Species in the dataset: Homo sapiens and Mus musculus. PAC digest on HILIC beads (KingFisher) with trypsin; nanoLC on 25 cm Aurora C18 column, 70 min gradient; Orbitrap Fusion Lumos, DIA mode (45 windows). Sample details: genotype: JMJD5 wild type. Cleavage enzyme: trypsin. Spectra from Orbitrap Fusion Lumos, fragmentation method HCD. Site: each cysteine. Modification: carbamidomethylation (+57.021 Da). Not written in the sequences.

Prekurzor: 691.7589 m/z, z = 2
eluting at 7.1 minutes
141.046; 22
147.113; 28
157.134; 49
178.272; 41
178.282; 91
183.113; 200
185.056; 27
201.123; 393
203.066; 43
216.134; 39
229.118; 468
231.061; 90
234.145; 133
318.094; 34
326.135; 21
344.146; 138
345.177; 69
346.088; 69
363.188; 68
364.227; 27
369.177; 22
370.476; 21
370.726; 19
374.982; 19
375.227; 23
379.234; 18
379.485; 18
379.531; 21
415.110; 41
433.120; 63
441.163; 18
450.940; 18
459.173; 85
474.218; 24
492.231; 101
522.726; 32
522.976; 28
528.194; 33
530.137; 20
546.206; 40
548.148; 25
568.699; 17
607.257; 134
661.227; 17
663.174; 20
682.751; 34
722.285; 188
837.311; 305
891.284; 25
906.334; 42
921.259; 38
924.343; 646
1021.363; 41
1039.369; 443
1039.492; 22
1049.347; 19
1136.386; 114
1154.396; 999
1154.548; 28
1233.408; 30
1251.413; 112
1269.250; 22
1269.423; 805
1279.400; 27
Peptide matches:
- LDDDSDDDEESK [secure]
PTMs: none | Formula: C52H79N13O31 | Monoisotopic mass: 1381.5005 Da | Matched intensity: 86% | Bonds covered: 11 of 11 | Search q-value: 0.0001 | From protein: Splicing factor, suppressor of white-apricot homolog (SFSWAP, Q12872) | Species: Homo sapiens | Observed mass: 1381.503 Da | Residues whose order the peaks leave open: none
Peak assignments: 147.113 -> y1, 185.056 -> int(DS-H2O), 201.123 -> a2, 203.066 -> int(DS), 216.134 -> y2-H2O, 229.118 -> b2, 231.061 -> int(DD), 234.145 -> y2, 318.094 -> int(DDS), 326.135 -> b3-H2O, 344.146 -> b3, 345.177 -> y3-H2O, 346.088 -> int(DDD), 363.188 -> y3, 433.120 -> int(DDDS), 441.163 -> b4-H2O, 459.173 -> b4, 474.218 -> y4-H2O, 492.231 -> y4, 528.194 -> b5-H2O, 546.206 -> b5, 568.699 -> y10-H2O^2, 607.257 -> y5, 661.227 -> b6, 682.751 -> prec-H2O^2, 722.285 -> y6, 837.311 -> y7, 891.284 -> b8, 906.334 -> y8-H2O, 924.343 -> y8, 1021.363 -> y9-H2O, 1039.369 -> y9, 1136.386 -> y10-H2O, 1154.396 -> y10, 1251.413 -> y11-H2O, 1269.423 -> y11